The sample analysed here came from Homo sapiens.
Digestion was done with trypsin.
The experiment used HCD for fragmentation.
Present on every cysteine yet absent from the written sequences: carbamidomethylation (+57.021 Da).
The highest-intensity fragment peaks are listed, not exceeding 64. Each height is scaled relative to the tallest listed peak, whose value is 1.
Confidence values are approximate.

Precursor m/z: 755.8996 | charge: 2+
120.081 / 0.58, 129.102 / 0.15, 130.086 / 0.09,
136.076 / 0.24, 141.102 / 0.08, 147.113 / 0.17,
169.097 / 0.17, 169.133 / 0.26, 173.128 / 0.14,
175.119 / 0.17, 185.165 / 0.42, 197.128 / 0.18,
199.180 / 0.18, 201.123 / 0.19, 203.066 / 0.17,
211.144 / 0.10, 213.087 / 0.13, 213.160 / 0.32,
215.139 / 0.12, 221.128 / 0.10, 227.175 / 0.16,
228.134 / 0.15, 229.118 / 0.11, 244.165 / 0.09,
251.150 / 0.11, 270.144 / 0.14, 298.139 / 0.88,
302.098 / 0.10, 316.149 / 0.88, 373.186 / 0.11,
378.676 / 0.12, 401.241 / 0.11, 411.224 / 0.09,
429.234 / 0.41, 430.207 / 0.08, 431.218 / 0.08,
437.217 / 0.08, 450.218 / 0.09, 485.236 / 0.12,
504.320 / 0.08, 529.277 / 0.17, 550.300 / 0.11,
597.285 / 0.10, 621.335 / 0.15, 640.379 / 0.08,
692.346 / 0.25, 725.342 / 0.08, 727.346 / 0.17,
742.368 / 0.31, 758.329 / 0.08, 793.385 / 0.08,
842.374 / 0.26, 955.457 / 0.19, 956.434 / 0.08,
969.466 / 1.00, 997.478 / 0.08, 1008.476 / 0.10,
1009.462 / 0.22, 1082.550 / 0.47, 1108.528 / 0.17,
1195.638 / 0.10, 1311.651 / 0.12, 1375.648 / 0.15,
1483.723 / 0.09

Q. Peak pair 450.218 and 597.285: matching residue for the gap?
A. Gap of 147.067 observed, consistent with residue mass 147.068 for phenylalanine (F).

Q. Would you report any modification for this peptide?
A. None to report.

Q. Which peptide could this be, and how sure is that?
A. DSLILPFQFSSEK
Confidence in the match: fairly confident

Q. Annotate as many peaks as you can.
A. y8 at 969.466, b3-18 at 298.139, b3 at 316.149, imm. F at 120.081, y9 at 1082.550, b4 at 429.234, internal SL at 201.123, internal LI-28 at 199.180, y1 at 147.113, b2 at 203.066, internal LI at 227.175, y1-18 at 129.102, internal SL-28 at 173.128, y8(2+) at 485.236, internal PFQ at 373.186, a4 at 401.241, y5 at 597.285, y10 at 1195.638, internal LP at 211.144, b4-18 at 411.224, y4 at 450.218, y1-17 at 130.086, y6 at 725.342

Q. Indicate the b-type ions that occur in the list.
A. b2, b3 and b4.

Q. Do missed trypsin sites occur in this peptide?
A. There are none.